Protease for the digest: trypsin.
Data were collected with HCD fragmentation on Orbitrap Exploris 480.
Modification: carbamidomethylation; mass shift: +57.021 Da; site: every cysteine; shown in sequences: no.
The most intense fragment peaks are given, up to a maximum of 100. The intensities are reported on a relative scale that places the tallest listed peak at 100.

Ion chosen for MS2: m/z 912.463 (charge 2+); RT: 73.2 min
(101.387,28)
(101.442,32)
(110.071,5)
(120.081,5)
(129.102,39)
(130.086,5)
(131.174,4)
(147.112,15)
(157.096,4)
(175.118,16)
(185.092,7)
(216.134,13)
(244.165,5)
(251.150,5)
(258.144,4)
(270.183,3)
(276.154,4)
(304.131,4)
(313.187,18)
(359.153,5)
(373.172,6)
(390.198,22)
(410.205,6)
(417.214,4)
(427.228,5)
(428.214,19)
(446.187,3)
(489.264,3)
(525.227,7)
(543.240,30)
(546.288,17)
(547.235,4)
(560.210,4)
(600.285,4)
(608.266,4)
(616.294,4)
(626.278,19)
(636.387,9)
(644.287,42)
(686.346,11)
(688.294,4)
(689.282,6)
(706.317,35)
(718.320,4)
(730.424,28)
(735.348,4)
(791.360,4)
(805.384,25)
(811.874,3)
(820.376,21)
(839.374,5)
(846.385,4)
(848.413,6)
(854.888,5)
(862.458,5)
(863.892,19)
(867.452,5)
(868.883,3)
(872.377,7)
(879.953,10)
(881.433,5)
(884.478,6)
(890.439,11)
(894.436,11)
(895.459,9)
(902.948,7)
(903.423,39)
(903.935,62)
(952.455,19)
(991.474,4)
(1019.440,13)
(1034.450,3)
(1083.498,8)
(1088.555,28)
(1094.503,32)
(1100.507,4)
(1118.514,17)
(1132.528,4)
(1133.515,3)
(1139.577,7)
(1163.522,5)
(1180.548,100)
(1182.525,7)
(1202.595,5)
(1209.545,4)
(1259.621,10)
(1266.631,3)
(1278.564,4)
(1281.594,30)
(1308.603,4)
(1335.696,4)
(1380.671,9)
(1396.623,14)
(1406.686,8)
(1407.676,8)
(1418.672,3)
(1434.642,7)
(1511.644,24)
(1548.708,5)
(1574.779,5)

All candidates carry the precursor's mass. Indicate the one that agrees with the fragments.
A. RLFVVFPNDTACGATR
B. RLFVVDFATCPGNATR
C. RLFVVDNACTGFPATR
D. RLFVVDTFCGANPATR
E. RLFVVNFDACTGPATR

D = RLFVVDTFCGANPATR. Matching the b and y ions to the spectrum gives 4 for A, 6 for B, 7 for C, 10 for D and 5 for E.

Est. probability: 0.99
Labelled peaks: 903.935 = precursor-NH3++; 1094.503 = y10; 730.424 = b6; 175.118 = y1; 686.346 = y7; 1380.671 = b12; 1407.676 = y13; 120.081 = immonium F; 427.228 = y4-NH3; 1209.545 = y11; 846.385 = y8; 1308.603 = y12; 1266.631 = b11